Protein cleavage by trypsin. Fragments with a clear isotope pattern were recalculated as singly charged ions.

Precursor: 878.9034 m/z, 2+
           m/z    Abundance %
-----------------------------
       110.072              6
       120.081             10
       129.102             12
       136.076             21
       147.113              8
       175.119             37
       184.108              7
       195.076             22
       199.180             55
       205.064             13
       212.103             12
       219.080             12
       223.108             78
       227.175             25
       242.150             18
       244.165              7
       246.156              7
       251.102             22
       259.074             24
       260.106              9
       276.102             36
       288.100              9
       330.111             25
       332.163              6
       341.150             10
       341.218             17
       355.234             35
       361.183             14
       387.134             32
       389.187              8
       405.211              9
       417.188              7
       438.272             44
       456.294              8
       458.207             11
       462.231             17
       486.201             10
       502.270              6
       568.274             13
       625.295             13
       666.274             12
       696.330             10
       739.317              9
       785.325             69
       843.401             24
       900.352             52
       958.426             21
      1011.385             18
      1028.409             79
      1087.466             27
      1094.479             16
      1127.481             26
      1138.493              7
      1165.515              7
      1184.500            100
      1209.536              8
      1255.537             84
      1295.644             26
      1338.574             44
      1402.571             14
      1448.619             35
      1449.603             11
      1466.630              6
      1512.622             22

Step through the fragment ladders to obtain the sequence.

A precursor at m/z 878.9034 with charge 2+ means a neutral mass of 1755.792 Da.

y series (read from the C-terminus; start 19.018, water plus a proton):
y1 175.119: +156.101 = R
y2 246.156: +71.037 = A
y3 361.183: +115.027 = perhaps D
y4 462.231: +101.048 = T
y5 625.295: +163.064 = Y
y6 785.325: +160.030 = C(+57.02)
y7 900.352: +115.027 = D
y8 1028.409: +128.057 = Q
y9 1127.481: +99.072 = V
y10 1184.500: +57.019 = G
y11 1255.537: +71.037 = A
y12 1402.571: +147.034 = M(+15.99)
Delta (MH+ - last y): 354.23 = residues not identified by this step

b ladder from the N-terminus, baseline proton = 1.007:
b2 227.175: +226.168 = perhaps L/I + L/I
b3 355.234: +128.059 = Q
b4 502.270: +147.036 = M(+15.99)

These singly charged ions give only part of the sequence: {226.168}QM[Oxidation]AGVQDC[Carbamidomethyl]YT{115.027}AR.

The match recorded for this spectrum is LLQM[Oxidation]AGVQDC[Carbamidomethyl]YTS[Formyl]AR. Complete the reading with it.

The gap of 226.168 is LL, calculated 226.168.
The gap of 115.027 is S[Formyl], calculated 115.027.
Total: 1755.792 Da calculated, 1755.792 Da from the precursor.

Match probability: 90%
Ion assignments:
Imm-Y 136.076
y1 175.119
a2 199.180
internal M[Oxidation]A 219.080
b2 227.175
internal LQ 242.150
y2 246.156
internal QM[Oxidation] 276.102
b3 355.234
y3 361.183
internal LQM[Oxidation] 389.187
b4-64 438.272
y4 462.231
b4 502.270
y5 625.295
y6 785.325
y7 900.352
y8-17 1011.385
y8 1028.409
y9 1127.481
y10 1184.500
y11 1255.537
y12-64 1338.574
y12 1402.571
y13-64 1466.630
y13-18 1512.622